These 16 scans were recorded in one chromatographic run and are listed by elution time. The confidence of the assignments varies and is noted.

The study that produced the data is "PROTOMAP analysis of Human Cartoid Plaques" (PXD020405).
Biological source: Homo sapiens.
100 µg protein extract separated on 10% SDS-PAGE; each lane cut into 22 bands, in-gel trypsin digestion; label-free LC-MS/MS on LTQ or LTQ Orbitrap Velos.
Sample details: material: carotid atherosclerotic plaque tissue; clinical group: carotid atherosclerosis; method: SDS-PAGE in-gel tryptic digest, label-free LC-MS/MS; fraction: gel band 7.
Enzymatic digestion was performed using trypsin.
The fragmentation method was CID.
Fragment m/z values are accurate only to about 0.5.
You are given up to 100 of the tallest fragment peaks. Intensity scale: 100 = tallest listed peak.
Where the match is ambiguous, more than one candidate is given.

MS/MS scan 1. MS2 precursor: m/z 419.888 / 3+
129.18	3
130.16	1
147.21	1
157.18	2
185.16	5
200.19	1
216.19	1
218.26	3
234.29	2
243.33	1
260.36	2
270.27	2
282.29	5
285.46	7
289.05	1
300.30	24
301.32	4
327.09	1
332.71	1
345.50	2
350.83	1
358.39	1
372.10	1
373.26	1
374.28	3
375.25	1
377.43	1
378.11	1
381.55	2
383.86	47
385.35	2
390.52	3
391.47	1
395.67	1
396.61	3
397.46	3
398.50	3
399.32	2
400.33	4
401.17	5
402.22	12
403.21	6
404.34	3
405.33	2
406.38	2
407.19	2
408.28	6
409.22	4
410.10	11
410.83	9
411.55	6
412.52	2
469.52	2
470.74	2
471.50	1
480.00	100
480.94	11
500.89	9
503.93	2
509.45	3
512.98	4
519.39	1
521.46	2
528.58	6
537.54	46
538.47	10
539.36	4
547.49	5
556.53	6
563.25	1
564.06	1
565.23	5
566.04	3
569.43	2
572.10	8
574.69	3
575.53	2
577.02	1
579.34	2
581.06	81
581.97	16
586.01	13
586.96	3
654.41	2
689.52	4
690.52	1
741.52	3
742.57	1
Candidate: PSDLRPGDVSSK
Match confidence: about even
Other possibilities: KEWHIGVC(+71.04)SK [less likely]
The evidence is split between these peptides.
Neutral mass: 1256.642 Da
Identified fragments for the first candidate:
  157.18 a2
  185.16 b2
  300.30 b3
  402.22 y4-18
  410.83 b8-18^2
  480.00 y9^2
  537.54 y10^2
  581.06 y11^2

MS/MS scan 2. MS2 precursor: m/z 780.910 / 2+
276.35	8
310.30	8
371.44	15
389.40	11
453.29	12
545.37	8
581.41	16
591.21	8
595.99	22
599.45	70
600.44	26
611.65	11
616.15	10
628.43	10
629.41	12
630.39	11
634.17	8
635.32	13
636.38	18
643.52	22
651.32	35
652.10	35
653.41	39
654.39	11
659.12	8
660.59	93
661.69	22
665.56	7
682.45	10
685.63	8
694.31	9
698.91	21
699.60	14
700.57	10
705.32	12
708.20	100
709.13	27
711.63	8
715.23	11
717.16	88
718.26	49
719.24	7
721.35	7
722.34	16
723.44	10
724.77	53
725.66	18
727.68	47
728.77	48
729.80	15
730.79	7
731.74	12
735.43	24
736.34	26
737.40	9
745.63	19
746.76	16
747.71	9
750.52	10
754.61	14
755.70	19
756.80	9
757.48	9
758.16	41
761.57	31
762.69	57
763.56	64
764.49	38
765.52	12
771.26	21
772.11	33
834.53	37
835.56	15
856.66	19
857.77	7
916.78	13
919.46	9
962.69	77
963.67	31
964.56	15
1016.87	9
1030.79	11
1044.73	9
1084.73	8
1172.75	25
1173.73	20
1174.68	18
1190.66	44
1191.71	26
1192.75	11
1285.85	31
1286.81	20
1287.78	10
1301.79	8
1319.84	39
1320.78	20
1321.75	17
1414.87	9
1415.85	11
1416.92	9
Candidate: LKEC(+57.02)C(+71.04)EKPLLEK
Match confidence: highly likely
Modifications: carbamidomethylation on C4 and propionamide on C5
Neutral mass: 1559.805 Da
Identified fragments:
  276.35 y2
  371.44 b3
  389.40 y3
  595.99 y9^2
  599.45 y5
  600.44 y5 isotope
  660.59 y10^2
  705.32 b5
  708.20 b11^2
  724.77 y11^2
  727.68 y6
  772.11 parent-18^2
  834.53 b6
  835.56 b6 isotope
  856.66 y7
  857.77 y7 isotope
  962.69 b7
  963.67 b7 isotope
  1030.79 y8
  1172.75 b9
  1173.73 b9 isotope
  1190.66 y9
  1191.71 y9 isotope
  1285.85 b10
  1286.81 b10 isotope
  1301.79 y10-18
  1319.84 y10
  1320.78 y10 isotope
  1414.87 b11

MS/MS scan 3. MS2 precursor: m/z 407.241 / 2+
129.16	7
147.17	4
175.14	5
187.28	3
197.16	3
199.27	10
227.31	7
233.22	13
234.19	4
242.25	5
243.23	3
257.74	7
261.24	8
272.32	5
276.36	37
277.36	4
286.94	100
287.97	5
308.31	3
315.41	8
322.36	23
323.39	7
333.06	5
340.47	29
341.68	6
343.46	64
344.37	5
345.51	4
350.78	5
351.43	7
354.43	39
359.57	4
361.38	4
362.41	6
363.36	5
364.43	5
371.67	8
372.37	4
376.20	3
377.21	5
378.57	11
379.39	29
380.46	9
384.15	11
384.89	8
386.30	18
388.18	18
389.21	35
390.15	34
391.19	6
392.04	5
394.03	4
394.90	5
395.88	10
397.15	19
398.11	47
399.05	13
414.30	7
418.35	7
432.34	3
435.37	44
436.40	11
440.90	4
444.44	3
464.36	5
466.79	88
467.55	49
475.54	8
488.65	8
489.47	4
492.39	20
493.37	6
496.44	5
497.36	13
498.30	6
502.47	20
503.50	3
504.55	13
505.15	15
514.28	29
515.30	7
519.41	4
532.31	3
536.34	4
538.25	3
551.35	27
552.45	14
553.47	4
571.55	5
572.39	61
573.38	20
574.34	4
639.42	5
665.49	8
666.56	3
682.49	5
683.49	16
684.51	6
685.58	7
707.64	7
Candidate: GAIHIFR
Match confidence: almost certain
Modifications: none
Neutral mass: 812.467 Da
Identified fragments:
  129.16 b2
  175.14 y1
  242.25 b3
  286.94 y4^2
  322.36 y2
  343.46 y5^2
  398.11 parent-18^2
  418.35 y3-17
  435.37 y3
  436.40 y3 isotope
  492.39 b5
  493.37 b5 isotope
  572.39 y4
  573.38 y4 isotope
  639.42 b6
  685.58 y5

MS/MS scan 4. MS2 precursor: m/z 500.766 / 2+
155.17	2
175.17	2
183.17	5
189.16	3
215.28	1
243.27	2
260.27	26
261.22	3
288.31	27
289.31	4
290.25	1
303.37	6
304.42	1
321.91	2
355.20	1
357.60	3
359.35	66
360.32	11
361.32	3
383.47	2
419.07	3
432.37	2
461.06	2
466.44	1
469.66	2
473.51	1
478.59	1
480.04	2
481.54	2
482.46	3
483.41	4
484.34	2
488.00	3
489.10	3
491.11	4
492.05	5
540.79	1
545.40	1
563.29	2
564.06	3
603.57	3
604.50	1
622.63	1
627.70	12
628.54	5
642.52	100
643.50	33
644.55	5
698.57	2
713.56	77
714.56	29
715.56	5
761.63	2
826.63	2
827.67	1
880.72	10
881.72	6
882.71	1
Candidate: C(+71.04)LAPLEGAR
Match confidence: more likely than not
Neutral mass: 999.517 Da
Identified fragments:
  260.27 a2
  288.31 b2
  303.37 y3
  359.35 b3
  360.32 b3 isotope
  432.37 y4
  492.05 parent-18^2
  642.52 y6
  643.50 y6 isotope
  698.57 b6
  713.56 y7
  714.56 y7 isotope

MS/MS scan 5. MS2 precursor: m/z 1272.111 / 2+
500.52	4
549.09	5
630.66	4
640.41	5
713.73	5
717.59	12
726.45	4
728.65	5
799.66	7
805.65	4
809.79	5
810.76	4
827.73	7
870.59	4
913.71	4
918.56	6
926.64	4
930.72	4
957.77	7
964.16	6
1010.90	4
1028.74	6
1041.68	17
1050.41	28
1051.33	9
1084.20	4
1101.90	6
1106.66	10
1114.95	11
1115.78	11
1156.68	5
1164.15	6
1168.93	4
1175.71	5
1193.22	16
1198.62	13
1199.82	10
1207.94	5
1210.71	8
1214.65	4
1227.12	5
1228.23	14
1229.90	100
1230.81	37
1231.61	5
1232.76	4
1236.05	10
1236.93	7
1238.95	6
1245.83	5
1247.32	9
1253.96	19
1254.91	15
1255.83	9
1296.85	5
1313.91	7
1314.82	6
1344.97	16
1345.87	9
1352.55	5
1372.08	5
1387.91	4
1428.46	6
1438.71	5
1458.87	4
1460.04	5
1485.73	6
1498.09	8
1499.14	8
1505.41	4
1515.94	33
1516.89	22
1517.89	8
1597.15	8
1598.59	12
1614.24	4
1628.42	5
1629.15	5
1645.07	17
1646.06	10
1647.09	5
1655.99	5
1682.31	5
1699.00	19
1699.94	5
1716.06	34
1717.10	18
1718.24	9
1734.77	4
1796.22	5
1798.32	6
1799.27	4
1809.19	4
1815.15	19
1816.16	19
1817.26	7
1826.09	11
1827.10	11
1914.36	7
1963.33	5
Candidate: ASGVEGQVVAEGNDGGGGAGRPSLGSEK isolated at M+1
Match confidence: about even
Other possibilities: ASGVEGQVVAEGN(+0.98)DGGGGAGRPSLGSEK [about even]; ASGVEGQ(+0.98)VVAEGNDGGGGAGRPSLGSEK [less likely]
Either deamidation, or the instrument picked a heavier isotope.
Neutral mass: 2542.207 Da (M+1 peak)
Identified fragments for the first candidate:
  717.59 y7
  728.65 b8
  799.66 a9
  809.79 b9-18
  827.73 b9
  930.72 y9
  957.77 y21^2
  1050.41 y23^2
  1114.95 y24^2
  1115.78 y12
  1229.90 y14
  1230.81 y14 isotope
  1296.85 b14-17
  1313.91 b14
  1314.82 b14 isotope
  1344.97 y15
  1345.87 y15 isotope
  1458.87 y16
  1515.94 y17
  1516.89 y17 isotope
  1645.07 y18
  1646.06 y18 isotope
  1699.00 y19-17
  1699.94 y19-17 isotope
  1716.06 y19
  1717.10 y19 isotope
  1815.15 y20
  1816.16 y20 isotope
  1826.09 b21
  1827.10 b21 isotope

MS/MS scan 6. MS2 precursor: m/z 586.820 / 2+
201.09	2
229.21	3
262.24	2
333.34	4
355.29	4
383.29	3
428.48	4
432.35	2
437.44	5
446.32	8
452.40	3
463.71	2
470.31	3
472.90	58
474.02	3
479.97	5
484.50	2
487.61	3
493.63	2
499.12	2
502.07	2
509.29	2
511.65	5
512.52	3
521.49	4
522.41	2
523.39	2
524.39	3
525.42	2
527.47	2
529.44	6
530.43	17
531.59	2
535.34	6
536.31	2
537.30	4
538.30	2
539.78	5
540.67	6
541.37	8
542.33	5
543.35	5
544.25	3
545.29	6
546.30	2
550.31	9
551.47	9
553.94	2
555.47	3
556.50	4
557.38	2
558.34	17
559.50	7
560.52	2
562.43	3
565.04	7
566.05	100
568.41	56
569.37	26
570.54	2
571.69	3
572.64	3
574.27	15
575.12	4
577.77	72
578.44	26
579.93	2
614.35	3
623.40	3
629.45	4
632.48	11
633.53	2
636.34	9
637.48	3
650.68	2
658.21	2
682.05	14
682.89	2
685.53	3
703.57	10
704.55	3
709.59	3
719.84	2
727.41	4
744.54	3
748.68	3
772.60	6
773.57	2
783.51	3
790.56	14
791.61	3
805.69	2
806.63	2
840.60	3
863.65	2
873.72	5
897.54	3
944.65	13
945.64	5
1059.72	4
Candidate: IDAT(-18.01)SASVLASR
Match confidence: highly likely
Modifications: dehydration on T4
Neutral mass: 1171.625 Da
Identified fragments:
  229.21 b2
  262.24 y2
  333.34 y3
  355.29 a4
  383.29 b4
  446.32 y4
  452.40 b5-18
  470.31 b5
  472.90 y10^2
  523.39 b6-18
  527.47 y5-18
  530.43 y11^2
  541.37 b6
  577.77 parent-18^2
  632.48 y6
  633.53 y6 isotope
  685.53 y7-18
  703.57 y7
  704.55 y7 isotope
  727.41 b8
  772.60 y8-18
  790.56 y8
  791.61 y8 isotope
  840.60 b9
  944.65 y10
  945.64 y10 isotope
  1059.72 y11

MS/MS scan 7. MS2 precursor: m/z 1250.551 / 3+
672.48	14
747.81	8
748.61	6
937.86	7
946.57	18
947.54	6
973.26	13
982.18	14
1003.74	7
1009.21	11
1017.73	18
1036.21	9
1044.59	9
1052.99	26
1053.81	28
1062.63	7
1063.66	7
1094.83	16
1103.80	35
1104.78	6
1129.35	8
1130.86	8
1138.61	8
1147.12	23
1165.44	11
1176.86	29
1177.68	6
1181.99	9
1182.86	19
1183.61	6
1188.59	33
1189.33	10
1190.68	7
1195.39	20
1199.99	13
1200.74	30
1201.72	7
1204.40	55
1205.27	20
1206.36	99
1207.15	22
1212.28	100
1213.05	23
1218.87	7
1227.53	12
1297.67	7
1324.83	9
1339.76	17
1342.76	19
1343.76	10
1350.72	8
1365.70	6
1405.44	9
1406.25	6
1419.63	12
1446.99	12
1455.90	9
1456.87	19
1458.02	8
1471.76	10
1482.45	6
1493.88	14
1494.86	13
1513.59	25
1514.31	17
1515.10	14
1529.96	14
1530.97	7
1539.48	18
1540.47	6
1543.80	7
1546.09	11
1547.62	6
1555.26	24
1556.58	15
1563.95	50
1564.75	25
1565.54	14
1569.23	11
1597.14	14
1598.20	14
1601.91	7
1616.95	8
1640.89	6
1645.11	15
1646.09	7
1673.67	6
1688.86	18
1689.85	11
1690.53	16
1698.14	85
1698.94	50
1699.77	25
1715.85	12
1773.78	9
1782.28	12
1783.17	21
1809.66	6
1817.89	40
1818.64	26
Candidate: NAGNAEDPHTETQQPEATAAATSN(+0.98)PSSMTDTPGNPAAP
Match confidence: less likely
Other possibilities: NAGNAEDPHTETQQ(+0.98)PEATAAATSNPSSMTDTPGNPAAP [less likely]; NAGNAEDPHTETQ(+0.98)QPEATAAATSNPSSMTDTPGNPAAP [less likely]; NAGN(+0.98)AEDPHTETQQPEATAAATSNPSSMTDTPGNPAAP [less likely]
Positional isomers that this scan does not fully resolve.
Neutral mass: 3748.631 Da
Identified fragments for the first candidate:
  946.57 b18^2
  982.18 b19^2
  1017.73 b20^2
  1052.99 b21^2
  1103.80 b22^2
  1147.12 b23^2
  1204.40 b24^2
  1227.53 y13-18
  1342.76 y14
  1343.76 y14 isotope
  1365.70 b13
  1513.59 b30^2
  1555.26 b31-18^2
  1563.95 b31^2
  1597.14 y32^2
  1698.14 b34^2
  1782.28 b36^2
  1783.17 y36^2
  1817.89 b37^2
  1818.64 y37^2

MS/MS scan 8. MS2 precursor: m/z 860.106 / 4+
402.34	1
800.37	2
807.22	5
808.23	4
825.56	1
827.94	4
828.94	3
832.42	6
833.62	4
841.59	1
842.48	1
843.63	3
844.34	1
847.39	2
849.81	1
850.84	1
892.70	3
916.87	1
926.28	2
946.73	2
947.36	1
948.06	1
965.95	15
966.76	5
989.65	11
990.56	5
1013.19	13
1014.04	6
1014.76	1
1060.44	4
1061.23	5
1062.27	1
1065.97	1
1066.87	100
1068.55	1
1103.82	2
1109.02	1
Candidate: not identified
Neutral mass: 3436.395 Da

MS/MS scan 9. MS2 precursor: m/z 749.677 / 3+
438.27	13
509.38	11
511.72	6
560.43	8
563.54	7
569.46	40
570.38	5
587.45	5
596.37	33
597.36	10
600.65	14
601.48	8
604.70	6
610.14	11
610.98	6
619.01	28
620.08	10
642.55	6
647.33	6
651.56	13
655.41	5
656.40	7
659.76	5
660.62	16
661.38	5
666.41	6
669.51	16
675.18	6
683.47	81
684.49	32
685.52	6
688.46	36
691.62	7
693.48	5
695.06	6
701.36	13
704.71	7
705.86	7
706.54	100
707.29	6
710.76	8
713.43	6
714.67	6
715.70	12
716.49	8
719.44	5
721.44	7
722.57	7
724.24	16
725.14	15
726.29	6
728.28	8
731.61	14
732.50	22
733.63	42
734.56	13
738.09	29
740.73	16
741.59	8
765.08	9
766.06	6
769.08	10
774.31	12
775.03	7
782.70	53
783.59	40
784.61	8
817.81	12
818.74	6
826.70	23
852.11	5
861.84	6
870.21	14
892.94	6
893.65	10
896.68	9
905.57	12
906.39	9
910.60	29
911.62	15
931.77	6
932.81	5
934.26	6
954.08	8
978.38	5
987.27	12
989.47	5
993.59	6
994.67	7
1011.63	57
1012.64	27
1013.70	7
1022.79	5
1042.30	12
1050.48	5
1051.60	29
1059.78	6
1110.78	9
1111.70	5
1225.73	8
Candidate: M(+15.99)D(-18.01)KNASTFEDVTQVSSAYQK
Match confidence: less likely
Other possibilities: M(+15.99)DKNAST(-18.01)FEDVTQVSSAYQK [less likely]; M(+15.99)DKNAS(-18.01)TFEDVTQVSSAYQK [less likely]; M(+15.99)DKNASTFE(-18.01)DVTQVSSAYQK [less likely]
Positional isomers that this scan does not fully resolve.
Neutral mass: 2246.009 Da
Identified fragments for the first candidate:
  438.27 y3
  509.38 y4
  569.46 b10^2
  596.37 y5
  597.36 y5 isotope
  619.01 b11^2
  660.62 b12-18^2
  666.41 y6-17
  669.51 b12^2
  683.47 y6
  684.49 y6 isotope
  733.63 b13^2
  782.70 y7 or b14^2
  826.70 b15^2
  870.21 b16^2
  896.68 b17-18^2
  905.57 b17^2
  910.60 y8
  911.62 y8 isotope
  987.27 b18^2
  1011.63 y9
  1012.64 y9 isotope
  1110.78 y10
  1111.70 y10 isotope
  1225.73 y11

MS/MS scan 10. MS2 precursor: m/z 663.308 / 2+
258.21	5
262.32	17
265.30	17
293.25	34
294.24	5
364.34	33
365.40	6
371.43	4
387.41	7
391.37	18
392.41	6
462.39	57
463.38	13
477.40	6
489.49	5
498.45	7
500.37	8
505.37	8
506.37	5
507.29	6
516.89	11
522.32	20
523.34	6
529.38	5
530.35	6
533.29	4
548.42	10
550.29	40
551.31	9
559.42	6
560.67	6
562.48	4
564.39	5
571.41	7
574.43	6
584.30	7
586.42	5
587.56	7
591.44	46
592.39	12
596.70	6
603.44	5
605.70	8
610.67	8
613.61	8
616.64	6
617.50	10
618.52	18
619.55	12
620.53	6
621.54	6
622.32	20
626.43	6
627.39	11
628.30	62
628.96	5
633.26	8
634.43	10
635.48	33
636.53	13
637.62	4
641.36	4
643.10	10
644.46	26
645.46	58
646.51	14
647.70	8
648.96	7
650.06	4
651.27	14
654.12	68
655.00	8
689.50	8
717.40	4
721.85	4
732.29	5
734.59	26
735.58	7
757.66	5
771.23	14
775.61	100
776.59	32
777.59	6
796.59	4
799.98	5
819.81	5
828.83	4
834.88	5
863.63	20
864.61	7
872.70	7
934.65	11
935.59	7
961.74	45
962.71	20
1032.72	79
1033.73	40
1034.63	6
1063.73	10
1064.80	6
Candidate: YEAWLAEAESR isolated at M+1
Match confidence: highly likely
Modifications: none
Neutral mass: 1324.601 Da (M+1 peak)
Identified fragments:
  262.32 y2
  265.30 a2
  293.25 b2
  364.34 b3
  365.40 b3 isotope
  391.37 y3
  392.41 y3 isotope
  462.39 y4
  463.38 y4 isotope
  516.89 y9^2
  522.32 a4
  550.29 b4
  551.31 b4 isotope
  574.43 y5-17
  591.44 y5
  592.39 y5 isotope
  644.46 y6-18
  645.46 b5-18 or y6-17
  654.12 parent-18^2
  734.59 b6
  735.58 b6 isotope
  775.61 y7
  776.59 y7 isotope
  863.63 b7
  864.61 b7 isotope
  934.65 b8
  935.59 b8 isotope
  961.74 y8
  962.71 y8 isotope
  1032.72 y9
  1033.73 y9 isotope
  1063.73 b9
  1064.80 b9 isotope

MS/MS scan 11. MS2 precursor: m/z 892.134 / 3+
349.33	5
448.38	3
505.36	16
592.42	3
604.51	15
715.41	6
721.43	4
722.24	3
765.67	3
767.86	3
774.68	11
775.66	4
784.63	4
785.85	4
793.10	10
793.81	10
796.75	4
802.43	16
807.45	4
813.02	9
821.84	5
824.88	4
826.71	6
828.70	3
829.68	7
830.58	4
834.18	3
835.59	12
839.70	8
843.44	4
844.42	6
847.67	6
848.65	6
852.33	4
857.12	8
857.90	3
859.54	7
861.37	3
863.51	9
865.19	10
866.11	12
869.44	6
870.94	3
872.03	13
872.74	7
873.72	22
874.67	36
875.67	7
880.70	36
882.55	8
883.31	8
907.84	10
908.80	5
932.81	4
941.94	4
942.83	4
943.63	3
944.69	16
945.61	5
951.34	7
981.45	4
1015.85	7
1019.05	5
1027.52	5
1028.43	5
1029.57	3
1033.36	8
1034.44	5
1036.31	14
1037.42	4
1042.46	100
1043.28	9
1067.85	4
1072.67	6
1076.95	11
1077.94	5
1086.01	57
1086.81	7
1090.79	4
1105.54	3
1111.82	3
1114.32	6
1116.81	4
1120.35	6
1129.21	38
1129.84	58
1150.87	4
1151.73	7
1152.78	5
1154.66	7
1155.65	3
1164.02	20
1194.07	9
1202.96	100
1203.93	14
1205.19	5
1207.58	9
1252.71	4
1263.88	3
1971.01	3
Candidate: GNVFSSPTAAGTPNKETAGLK(+42.01)VGVSSR
Match confidence: highly likely
Modifications: acetylation on K21
Neutral mass: 2673.380 Da
Identified fragments:
  349.33 y3
  448.38 y4
  505.36 y5 or b5
  592.42 b6
  604.51 y6
  715.41 b15^2
  774.68 y7
  775.66 y7 isotope
  793.10 y15^2
  802.43 y24^3
  866.11 b18^2
  872.03 y17^2
  907.84 y18^2
  944.69 y9
  945.61 y9 isotope
  1015.85 y10
  1036.31 b21^2
  1042.46 y21^2
  1072.67 b12-18
  1076.95 b22-18^2 or y22-18^2
  1086.01 y22^2 or b22^2
  1114.32 b23^2
  1116.81 y11
  1129.21 y23^2
  1164.02 b24^2
  1194.07 y24-18^2 or y24-17^2
  1202.96 y24^2
  1207.58 b25^2

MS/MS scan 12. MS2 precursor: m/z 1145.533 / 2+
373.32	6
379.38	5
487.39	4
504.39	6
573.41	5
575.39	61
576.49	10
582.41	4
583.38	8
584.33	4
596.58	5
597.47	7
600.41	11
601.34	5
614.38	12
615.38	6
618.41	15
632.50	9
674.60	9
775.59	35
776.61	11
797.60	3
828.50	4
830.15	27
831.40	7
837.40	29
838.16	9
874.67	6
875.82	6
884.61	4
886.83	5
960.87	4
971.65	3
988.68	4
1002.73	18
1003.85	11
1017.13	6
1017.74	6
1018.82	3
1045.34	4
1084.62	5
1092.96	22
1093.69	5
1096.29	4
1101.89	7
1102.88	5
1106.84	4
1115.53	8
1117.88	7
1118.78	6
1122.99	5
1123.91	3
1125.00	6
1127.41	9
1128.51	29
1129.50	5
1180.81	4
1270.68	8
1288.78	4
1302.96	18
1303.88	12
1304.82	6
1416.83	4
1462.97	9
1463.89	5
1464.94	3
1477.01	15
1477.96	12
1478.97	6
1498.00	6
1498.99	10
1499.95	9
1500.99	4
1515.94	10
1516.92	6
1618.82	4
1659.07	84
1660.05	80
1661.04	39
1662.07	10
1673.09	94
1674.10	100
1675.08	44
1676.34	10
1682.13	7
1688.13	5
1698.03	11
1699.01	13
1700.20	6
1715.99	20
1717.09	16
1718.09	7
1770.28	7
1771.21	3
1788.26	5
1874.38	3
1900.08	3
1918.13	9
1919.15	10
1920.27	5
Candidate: QEC(+57.02)SIPVC(+71.04)GQDQVTVAMTPR
Match confidence: highly likely
Modifications: carbamidomethylation on C3 and propionamide on C8
Neutral mass: 2289.051 Da
Identified fragments:
  373.32 y3
  504.39 y4
  575.39 y5
  576.49 y5 isotope
  600.41 b5-18
  618.41 b5
  674.60 y6
  775.59 y7
  776.61 y7 isotope
  797.60 b7-17
  837.40 y15^2
  874.67 y8
  971.65 b8-17
  988.68 b8
  1002.73 y9
  1003.85 y9 isotope
  1017.13 y18^2
  1117.88 y10
  1118.78 y10 isotope
  1270.68 b11-18
  1288.78 b11
  1302.96 y12
  1303.88 y12 isotope
  1416.83 b12
  1477.01 y13
  1477.96 y13 isotope
  1498.99 b13-17
  1499.95 b13-17 isotope
  1515.94 b13
  1516.92 b13 isotope
  1673.09 y15
  1674.10 y15 isotope
  1698.03 b15-18
  1699.01 b15-17
  1700.20 b15-17 isotope
  1715.99 b15
  1717.09 b15 isotope
  1900.08 b17-18
  1918.13 b17
  1919.15 b17 isotope

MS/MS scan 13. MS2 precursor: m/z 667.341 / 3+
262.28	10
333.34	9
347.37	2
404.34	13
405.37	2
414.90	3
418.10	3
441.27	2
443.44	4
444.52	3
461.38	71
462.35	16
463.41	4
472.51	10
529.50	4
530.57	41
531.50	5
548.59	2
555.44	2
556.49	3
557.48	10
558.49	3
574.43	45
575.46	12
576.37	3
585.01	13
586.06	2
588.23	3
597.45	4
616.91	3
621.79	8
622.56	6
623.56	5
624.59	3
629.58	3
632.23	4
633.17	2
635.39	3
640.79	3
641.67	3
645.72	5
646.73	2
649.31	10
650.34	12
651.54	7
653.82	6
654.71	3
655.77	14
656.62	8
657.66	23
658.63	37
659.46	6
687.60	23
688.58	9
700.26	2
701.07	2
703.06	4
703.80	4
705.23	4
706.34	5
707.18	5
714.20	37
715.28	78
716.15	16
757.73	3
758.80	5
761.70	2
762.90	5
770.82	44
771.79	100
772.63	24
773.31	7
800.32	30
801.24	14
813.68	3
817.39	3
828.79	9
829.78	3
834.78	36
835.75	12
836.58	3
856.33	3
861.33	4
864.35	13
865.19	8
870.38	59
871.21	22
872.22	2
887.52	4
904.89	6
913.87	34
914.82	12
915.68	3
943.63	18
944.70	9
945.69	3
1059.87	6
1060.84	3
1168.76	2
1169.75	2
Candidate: ERQEAEEAK(+42.01)EALLQASR
Match confidence: highly likely
Modifications: acetylation on K9
Neutral mass: 1999.001 Da
Identified fragments:
  262.28 y2
  333.34 y3
  461.38 y4
  462.35 y4 isotope
  472.51 b8^2
  557.48 b9^2 or y5-17
  574.43 y5
  575.46 y5 isotope
  621.79 b10^2
  629.58 y11^2
  657.66 b11^2
  687.60 y6
  688.58 y6 isotope
  714.20 b12^2
  770.82 b13^2
  834.78 b14^2
  870.38 b15^2
  887.52 y8
  913.87 b16^2
  943.63 b8
  944.70 b8 isotope

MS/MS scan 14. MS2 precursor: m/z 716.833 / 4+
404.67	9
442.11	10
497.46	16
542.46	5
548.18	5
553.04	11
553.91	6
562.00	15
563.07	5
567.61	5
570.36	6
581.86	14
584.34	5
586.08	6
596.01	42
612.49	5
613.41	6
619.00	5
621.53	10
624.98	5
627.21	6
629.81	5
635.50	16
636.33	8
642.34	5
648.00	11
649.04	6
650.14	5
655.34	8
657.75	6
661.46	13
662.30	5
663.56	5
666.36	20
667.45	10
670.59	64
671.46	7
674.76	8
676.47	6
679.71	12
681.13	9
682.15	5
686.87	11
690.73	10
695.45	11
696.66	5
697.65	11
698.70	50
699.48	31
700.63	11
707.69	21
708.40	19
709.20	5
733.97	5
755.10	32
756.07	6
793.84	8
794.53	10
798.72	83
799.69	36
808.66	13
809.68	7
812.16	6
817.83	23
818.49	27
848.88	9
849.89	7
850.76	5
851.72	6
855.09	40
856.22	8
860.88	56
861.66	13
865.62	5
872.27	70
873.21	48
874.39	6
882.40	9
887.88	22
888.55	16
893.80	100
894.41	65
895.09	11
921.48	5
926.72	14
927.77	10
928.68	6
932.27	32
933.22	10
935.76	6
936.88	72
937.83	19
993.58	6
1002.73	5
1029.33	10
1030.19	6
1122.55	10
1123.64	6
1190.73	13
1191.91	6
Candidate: ADVQAHGEGQEFSITC(+71.04)LVDEEEMKK
Match confidence: about even
Neutral mass: 2863.303 Da
Identified fragments:
  404.67 b8^2
  497.46 b10^2
  562.00 b11^2
  581.86 y14^3
  635.50 b12^2
  648.00 y10^2
  755.10 y12^2
  798.72 y13^2
  817.83 y21^3
  872.27 y14^2
  893.80 y23^3
  936.88 y15^2
  993.58 b10
  1029.33 y17^2
  1122.55 b11
  1123.64 b11 isotope
  1190.73 y20^2

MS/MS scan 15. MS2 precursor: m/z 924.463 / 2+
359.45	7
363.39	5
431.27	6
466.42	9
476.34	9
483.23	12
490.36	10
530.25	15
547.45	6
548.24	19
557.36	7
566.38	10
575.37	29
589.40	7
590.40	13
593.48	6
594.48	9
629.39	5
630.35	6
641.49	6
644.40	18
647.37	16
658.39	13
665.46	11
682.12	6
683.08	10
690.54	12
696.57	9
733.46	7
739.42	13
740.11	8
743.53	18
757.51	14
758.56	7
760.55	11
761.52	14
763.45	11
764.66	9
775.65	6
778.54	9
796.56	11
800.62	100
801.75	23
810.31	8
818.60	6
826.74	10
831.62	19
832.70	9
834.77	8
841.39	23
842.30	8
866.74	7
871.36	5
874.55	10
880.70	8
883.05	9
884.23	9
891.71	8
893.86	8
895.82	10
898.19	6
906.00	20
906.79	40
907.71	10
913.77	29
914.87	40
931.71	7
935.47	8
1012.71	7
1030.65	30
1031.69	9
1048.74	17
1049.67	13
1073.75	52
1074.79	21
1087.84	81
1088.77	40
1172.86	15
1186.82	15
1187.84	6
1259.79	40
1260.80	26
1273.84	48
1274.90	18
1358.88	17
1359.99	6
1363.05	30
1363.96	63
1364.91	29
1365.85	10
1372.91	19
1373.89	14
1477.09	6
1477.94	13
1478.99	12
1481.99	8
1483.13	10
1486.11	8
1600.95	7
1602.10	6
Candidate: SC(+57.02)EVVSVC(+71.04)LPLNLDTK
Match confidence: more likely than not
Neutral mass: 1846.911 Da
Identified fragments:
  363.39 y3
  476.34 b4 or y4
  547.45 a5
  557.36 b5-18
  575.37 b5
  590.40 y5
  644.40 b6-18
  733.46 a7
  743.53 b7-18
  761.52 b7
  800.62 y7
  801.75 y7 isotope
  913.77 y8
  935.47 b8
  1030.65 b9-18
  1031.69 b9-18 isotope
  1048.74 b9
  1049.67 b9 isotope
  1087.84 y9
  1088.77 y9 isotope
  1186.82 y10
  1187.84 y10 isotope
  1273.84 y11
  1274.90 y11 isotope
  1372.91 y12
  1373.89 y12 isotope

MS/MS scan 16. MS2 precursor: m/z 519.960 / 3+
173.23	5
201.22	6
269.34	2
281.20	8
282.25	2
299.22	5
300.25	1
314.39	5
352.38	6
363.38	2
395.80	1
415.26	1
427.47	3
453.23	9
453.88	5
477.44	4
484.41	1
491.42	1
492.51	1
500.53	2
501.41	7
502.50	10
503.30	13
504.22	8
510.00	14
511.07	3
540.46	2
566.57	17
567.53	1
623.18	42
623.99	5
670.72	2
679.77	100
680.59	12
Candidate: SLILLDLSYN(+0.98)HLR
Match confidence: highly likely
Modifications: deamidation on N10
Neutral mass: 1556.858 Da
Identified fragments:
  173.23 a2
  201.22 b2
  314.39 b3
  352.38 y5^2
  427.47 b4
  510.00 y8^2 or b9^2
  566.57 y9^2
  623.18 y10^2
  679.77 y11^2